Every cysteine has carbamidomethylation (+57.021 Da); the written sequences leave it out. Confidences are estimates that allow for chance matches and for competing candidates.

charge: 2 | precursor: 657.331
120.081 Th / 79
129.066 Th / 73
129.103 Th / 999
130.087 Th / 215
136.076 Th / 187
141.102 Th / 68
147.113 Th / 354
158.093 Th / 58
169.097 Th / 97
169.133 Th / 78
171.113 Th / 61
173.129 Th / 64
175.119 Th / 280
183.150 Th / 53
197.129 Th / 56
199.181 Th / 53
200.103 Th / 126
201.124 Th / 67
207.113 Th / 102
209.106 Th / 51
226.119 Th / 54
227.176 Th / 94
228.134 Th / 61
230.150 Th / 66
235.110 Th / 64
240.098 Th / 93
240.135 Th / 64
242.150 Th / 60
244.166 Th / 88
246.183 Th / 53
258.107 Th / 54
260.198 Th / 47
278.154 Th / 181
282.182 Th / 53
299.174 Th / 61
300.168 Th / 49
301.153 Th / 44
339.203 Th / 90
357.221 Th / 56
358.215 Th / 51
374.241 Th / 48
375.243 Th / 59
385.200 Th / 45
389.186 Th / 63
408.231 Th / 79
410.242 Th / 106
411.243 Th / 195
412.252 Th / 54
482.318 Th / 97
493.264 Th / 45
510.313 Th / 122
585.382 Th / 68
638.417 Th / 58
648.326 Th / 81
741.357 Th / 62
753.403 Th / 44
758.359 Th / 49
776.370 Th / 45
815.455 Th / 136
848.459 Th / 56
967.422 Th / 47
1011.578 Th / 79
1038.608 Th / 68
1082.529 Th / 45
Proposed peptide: EQAHNLTIEMK
P(correct): 99%
PTMs: none; Elemental formula: C55H92N16O19S; Theoretical neutral mass: 1312.6445 Da; Matched intensity: 36%; Cleavages seen: 5 of 10; Source protein: Uveal autoantigen with coiled-coil domains and ankyrin repeats (UACA, Q9BZF9); Neutral mass: 1312.647 Da
Fragment ions:
129.103,y1-H2O
147.113,y1
130.087,y1-NH3
278.154,y2
240.098,b2-H2O
648.326,prec-H2O++
389.186,y3-H2O
848.459,y7
258.107,b2
493.264,y8++
776.370,b7-H2O
301.153,a3

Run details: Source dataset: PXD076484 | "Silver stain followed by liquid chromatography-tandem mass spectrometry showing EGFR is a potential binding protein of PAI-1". Organism: Homo sapiens. Sample conditions: strain: Panc-1; material: pancreatic ductal adenocarcinoma cells; treatment: pull-down with bait Flag-PAI-1; extract: anti-Flag immunoprecipitate. The peptides result from digestion with trypsin. MS2 spectra: HCD, acquired on Q Exactive Plus.